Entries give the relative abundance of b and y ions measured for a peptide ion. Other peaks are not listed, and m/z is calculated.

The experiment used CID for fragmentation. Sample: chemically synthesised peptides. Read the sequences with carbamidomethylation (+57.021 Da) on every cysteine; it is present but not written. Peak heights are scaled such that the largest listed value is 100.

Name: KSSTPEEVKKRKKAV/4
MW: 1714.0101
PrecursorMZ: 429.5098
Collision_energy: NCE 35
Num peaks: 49
189.123 2 y2
201.143 1 y5+++
202.611 1 b4++
216.134 2 b2
223.160 1 y4++
243.841 1 y6+++
251.137 1 b5++
286.540 1 y7+++
301.211 1 y5++
303.166 1 b3
315.658 1 b6++
317.218 1 y3
319.562 24 y8+++
329.510 1 b9+++
362.577 22 y9+++
365.258 6 y6++
372.208 1 b10+++
380.180 2 b7++
404.214 10 b4
405.591 3 y10+++
429.306 1 y7++
429.714 1 b8++
437.942 35 y11+++
445.313 1 y4
466.940 2 b12+++
471.624 19 y12+++
478.840 28 y8++
493.761 1 b9++
500.635 13 y13+++
501.267 2 b5
509.639 4 b13+++
529.646 100 y14+++
533.318 78 b14+++
543.361 35 y9++
557.809 1 b10++
601.414 1 y5
607.883 13 y10++
630.309 8 b6
635.859 1 b11++
656.409 73 y11++
699.907 2 b12++
706.933 17 y12++
729.509 1 y6
750.449 3 y13++
759.352 3 b7
857.604 1 y7
858.420 1 b8
956.673 1 y8
986.515 1 b9

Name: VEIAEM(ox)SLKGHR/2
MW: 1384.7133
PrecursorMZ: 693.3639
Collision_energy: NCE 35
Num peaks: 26
229.118 24 b2
312.178 20 y2
342.202 12 b3
349.209 2 y6++
369.199 100 y3
413.239 13 b4
422.727 4 y7++
487.248 14 y8++
497.294 60 y4
509.268 3 b9++
522.766 38 y9++
542.282 16 b5
579.308 90 y10++
606.308 12 b11++
610.378 30 y5
643.830 35 y11++
697.410 14 y6
776.349 10 b7
844.446 38 y7
889.434 18 b8
973.488 34 y8
1017.529 8 b9
1044.526 41 y9
1074.550 8 b10
1157.609 9 y10
1211.609 34 b11

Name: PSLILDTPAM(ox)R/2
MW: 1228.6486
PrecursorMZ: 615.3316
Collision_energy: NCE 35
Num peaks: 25
175.119 1 y1
185.092 3 b2
296.150 1 y5++
298.176 26 b3
322.154 1 y2
353.663 1 y6++
393.191 6 y3
410.205 1 y7++
411.260 37 b4
466.747 1 y8++
490.244 37 y4
523.289 3 y9++
524.344 34 b5
566.805 1 y10++
591.292 55 y5
639.371 30 b6
706.319 83 y6
740.419 12 b7
819.403 100 y7
837.472 1 b8
908.509 1 b9
932.487 28 y8
1045.571 10 y9
1055.544 2 b10
1132.603 4 y10

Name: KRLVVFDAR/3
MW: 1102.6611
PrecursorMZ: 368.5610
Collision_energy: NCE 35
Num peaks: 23
143.105 1 b2++
175.119 100 y1
181.095 1 y3++
246.156 31 y2
249.182 3 b4++
254.629 20 y4++
285.203 24 b2
298.716 11 b5++
304.164 10 y5++
353.698 10 y6++
361.183 22 y3
372.250 1 b6++
398.287 1 b3
410.240 1 y7++
429.763 26 b7++
465.282 3 b8++
488.290 7 y8++
497.356 5 b4
508.251 33 y4
596.424 4 b5
607.320 5 y5
743.493 1 b6
858.520 1 b7

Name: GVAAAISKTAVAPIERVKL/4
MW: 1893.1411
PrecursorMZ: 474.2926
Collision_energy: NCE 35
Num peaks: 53
157.097 2 b2
172.460 1 y4+++
228.134 1 b3
253.169 1 y6+++
258.187 1 y4++
260.197 1 y2
299.171 1 b4
309.199 1 y8+++
322.708 1 y5++
342.222 1 y9+++
349.713 2 b8++
359.265 1 y3
365.901 1 y10+++
370.208 1 b5
379.250 1 y6++
400.237 2 b9++
427.777 1 y7++
435.756 2 b10++
442.282 1 y12+++
463.295 1 y8++
483.293 1 b6
485.290 1 b11++
508.987 3 y14+++
512.635 4 b16+++
512.829 4 y9++
515.366 1 y4
520.809 1 b12++
532.666 6 y15+++
545.658 1 b17+++
548.348 2 y10++
556.345 9 y16+++
569.335 1 b13++
570.325 1 b7
580.024 100 y17+++
598.872 4 y11++
613.047 1 y18+++
625.877 1 b14++
644.409 1 y5
662.919 1 y12++
690.398 1 b15++
698.420 1 b8
706.435 1 y13++
757.493 1 y6
768.449 1 b16++
798.496 1 y15++
799.467 1 b9
817.983 1 b17++
834.014 1 y16++
854.546 1 y7
870.504 1 b10
925.583 1 y8
969.573 1 b11
1040.610 1 b12

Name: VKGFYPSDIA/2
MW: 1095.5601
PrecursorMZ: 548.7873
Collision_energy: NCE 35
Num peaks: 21
203.139 9 y2
228.171 3 b2
285.192 1 b3
298.166 1 b5++
318.166 1 y3
390.208 1 b7++
405.198 2 y4
432.261 18 b4
447.721 27 b8++
499.253 1 y9++
502.251 100 y5
504.263 66 b9++
595.324 92 b5
665.314 29 y6
692.377 5 b6
779.409 4 b7
812.383 1 y7
869.404 8 y8
894.436 57 b8
997.499 1 y9
1007.520 8 b9

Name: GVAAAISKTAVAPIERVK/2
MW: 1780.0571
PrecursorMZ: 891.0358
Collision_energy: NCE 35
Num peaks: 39
299.171 5 b4
370.208 17 b5
400.237 1 b9++
402.282 7 y3
483.293 19 b6
485.290 1 b11++
531.325 4 y4
542.330 6 y10++
569.335 1 b13++
570.325 9 b7
606.377 2 y11++
644.409 4 y5
649.893 10 y12++
698.420 7 b8
706.435 12 y13++
741.462 91 y6
768.449 19 b16++
777.472 14 y15++
799.467 25 b9
812.499 100 y7
817.983 42 b17++
862.525 9 y17++
870.504 23 b10
911.567 43 y8
969.573 31 b11
982.604 49 y9
1040.610 31 b12
1083.652 98 y10
1137.663 1 b13
1211.747 28 y11
1250.747 3 b14
1298.779 53 y12
1379.789 8 b15
1411.863 13 y13
1482.900 5 y14
1535.890 1 b16
1553.937 2 y15
1624.974 1 y16
1634.959 4 b17

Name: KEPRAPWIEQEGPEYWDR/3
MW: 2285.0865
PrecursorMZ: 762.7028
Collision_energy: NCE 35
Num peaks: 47
256.153 1 b4++
258.145 2 b2
290.146 2 y2
320.148 1 y4++
340.198 1 b6++
355.198 1 b3
433.196 7 y6++
433.238 7 b7++
461.706 2 y7++
476.225 13 y3
489.780 7 b8++
511.299 2 b4
526.228 2 y8++
554.301 12 b9++
582.336 4 b5
590.257 2 y9++
618.330 17 b10++
639.289 16 y4
679.389 2 b6
682.852 27 b11++
711.320 23 y11++
711.362 23 b12++
768.331 2 y5
804.360 3 y12++
824.410 7 b14++
852.886 4 y13++
865.384 35 y6
865.468 35 b7
888.405 2 y14++
905.942 5 b15++
922.405 62 y7
966.455 4 y15++
978.552 16 b8
998.981 8 b16++
1014.982 100 y16++
1051.448 21 y8
1056.495 20 b17++
1079.503 22 y17++
1107.595 15 b9
1179.506 9 y9
1235.653 2 b10
1308.549 6 y10
1364.696 1 b11
1421.633 3 y11
1421.717 3 b12
1607.713 1 y12
1704.765 1 y13